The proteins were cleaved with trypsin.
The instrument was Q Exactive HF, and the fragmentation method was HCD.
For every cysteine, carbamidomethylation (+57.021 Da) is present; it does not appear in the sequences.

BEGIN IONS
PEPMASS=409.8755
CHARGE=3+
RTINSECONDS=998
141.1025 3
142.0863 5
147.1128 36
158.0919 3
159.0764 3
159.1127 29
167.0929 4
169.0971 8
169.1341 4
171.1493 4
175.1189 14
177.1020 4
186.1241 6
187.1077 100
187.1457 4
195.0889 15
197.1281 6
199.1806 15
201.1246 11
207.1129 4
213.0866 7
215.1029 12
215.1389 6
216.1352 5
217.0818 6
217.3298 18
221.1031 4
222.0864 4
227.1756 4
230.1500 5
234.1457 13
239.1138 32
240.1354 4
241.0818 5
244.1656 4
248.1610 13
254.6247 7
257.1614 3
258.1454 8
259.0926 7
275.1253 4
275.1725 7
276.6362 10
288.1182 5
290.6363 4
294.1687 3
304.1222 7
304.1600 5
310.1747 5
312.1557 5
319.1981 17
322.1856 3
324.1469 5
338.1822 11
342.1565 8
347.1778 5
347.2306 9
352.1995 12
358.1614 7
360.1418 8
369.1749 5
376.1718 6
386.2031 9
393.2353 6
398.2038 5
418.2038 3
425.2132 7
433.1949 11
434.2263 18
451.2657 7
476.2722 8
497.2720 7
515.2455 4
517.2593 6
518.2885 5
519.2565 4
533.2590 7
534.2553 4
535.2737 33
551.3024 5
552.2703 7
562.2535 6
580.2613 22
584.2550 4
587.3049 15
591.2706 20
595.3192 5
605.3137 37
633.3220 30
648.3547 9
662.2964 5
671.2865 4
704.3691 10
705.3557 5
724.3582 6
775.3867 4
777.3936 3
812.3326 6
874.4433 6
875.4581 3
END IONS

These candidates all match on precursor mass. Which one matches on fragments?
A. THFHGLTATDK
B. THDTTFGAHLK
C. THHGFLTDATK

C: THHGFLTDATK. How many b and y ions does each candidate match? 8 for A, 2 for B and 12 for C.

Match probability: 0.99
Assigned peaks: 147.1128 = y1 | 221.1031 = b2-18 | 230.1500 = y2-18 | 239.1138 = b2 | 248.1610 = y2 | 288.1182 = internal-TDA | 290.6363 = b5(2+) | 319.1981 = y3 | 342.1565 = internal-HGF | 347.1778 = b6(2+) | 358.1614 = b3-18 | 376.1718 = b3 | 433.1949 = b4 | 434.2263 = y4 | 517.2593 = y5-18 | 535.2737 = y5 | 552.2703 = a5 | 562.2535 = b5-18 | 580.2613 = b5 | 648.3547 = y6